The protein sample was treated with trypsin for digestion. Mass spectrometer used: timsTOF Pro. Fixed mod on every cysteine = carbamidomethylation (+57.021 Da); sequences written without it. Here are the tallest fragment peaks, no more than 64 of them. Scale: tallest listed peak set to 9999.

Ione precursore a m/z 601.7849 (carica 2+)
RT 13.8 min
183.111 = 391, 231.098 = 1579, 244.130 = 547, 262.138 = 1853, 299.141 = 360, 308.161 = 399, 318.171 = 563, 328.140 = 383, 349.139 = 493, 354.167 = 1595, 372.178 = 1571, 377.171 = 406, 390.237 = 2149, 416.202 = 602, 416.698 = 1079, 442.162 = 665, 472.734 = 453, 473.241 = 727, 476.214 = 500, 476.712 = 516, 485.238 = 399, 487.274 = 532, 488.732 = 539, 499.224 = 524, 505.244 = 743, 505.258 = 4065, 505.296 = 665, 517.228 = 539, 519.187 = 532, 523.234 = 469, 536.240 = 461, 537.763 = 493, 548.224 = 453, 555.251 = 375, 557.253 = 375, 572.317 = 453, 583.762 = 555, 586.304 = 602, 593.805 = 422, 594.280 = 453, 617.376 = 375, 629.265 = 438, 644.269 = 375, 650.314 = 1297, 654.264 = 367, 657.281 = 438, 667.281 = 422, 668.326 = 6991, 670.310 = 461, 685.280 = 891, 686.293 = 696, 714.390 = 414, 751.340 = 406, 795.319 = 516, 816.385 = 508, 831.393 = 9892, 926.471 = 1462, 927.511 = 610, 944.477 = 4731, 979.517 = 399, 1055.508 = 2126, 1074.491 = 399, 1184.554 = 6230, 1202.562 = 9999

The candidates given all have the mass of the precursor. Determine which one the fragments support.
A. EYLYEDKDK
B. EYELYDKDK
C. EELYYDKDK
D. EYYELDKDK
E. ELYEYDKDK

Option C.

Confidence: very high
Peak labels: 1202.562 is p | 831.393 is y6 | 668.326 is y5 | 944.477 is y7 | 505.258 is y4 | 390.237 is y3 | 1055.508 is y8-H2O | 262.138 is y2 | 354.167 is b3-H2O | 231.098 is a2 | 372.178 is b3 | 926.471 is y7-H2O | 650.314 is y5-H2O | 442.162 is internal-YYD | 416.202 is y6 2+ | 244.130 is y2-H2O | 517.228 is b4-H2O | 795.319 is b6-H2O | 555.251 is internal-LYYD